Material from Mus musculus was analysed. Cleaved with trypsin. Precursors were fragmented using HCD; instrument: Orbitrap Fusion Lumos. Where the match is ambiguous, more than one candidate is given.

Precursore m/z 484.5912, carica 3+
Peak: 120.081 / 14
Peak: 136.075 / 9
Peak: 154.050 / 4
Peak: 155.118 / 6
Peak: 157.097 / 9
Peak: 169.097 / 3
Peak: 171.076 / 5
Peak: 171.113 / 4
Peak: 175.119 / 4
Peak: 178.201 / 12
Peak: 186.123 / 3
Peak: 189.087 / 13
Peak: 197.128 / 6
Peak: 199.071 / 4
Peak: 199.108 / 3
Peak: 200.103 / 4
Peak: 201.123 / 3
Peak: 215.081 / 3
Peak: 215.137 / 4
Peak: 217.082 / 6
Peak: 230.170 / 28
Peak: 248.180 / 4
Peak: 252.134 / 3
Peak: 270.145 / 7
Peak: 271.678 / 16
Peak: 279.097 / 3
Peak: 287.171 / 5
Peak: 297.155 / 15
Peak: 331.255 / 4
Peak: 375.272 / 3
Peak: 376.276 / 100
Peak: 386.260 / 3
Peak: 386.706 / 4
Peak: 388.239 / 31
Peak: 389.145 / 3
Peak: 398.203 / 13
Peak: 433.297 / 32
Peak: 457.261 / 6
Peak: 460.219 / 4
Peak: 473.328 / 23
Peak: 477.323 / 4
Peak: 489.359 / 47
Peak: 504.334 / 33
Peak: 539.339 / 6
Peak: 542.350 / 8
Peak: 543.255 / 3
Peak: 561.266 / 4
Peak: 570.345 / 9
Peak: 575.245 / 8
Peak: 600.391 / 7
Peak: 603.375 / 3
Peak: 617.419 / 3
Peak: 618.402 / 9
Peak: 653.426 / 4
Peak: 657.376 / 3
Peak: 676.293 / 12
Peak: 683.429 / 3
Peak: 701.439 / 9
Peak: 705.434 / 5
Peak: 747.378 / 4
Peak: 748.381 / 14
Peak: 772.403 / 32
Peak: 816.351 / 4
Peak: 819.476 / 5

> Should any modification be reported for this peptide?
Yes. To report: a TMT 6/10/11-plex tag on K11.

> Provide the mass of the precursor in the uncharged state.
Neutral mass = 3 × (m/z − 1.00728) = 1450.752 Da.

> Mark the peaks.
{"136.075": "Imm-Y", "171.113": "a2", "199.108": "b2", "230.170": "intact tag", "252.134": "b3-H2O", "270.145": "b3", "297.155": "PAQ internal", "376.276": "y1", "398.203": "b4", "460.219": "PAQY internal", "489.359": "y2", "543.255": "b5-H2O", "561.266": "b5", "575.245": "PAQYD internal", "600.391": "y3-H2O", "618.402": "y3", "676.293": "b6", "705.434": "y4", "816.351": "b8-H2O"}

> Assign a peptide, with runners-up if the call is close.
TPAQYDASELK(tmt) (almost certain)

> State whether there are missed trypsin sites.
No site was missed.

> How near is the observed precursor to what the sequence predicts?
The m/z should be 484.5908 in theory, so the error is +0.8 ppm.

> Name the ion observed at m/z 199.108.
That's b2 at m/z 199.108, in other words the first 2 residues (TP), charge 1+.